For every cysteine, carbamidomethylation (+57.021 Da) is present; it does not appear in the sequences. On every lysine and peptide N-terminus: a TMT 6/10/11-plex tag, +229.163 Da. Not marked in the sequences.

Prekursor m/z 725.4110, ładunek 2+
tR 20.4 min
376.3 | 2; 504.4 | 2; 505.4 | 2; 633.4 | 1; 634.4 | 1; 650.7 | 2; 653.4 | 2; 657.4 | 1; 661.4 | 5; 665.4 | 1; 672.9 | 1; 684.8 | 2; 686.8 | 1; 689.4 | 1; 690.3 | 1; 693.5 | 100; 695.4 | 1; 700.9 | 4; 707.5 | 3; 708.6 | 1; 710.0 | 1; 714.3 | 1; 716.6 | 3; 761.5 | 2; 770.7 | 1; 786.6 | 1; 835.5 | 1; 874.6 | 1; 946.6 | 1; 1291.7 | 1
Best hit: AM(+15.99)QIQEQK, 90%
Modifications: oxidation on M2
Explained intensity: 11%
Bonds covered: 4 of 7
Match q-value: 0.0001
Taxon: Homo sapiens
Residues the ladder does not order: A1-I4
Explained peaks: 376.3 [y1+], 504.4 [y2+], 633.4 [y3+], 689.4 [b4+], 946.6 [b6+], 661.4 [a4+], 716.6 [p-H2O++]

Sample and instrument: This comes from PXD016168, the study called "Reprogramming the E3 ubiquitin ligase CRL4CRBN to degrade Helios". The analysed material came from Homo sapiens. Digestion enzyme: trypsin. Precursors were fragmented using CID; instrument: Orbitrap Fusion Lumos. Fragment m/z values are accurate only to about 0.5.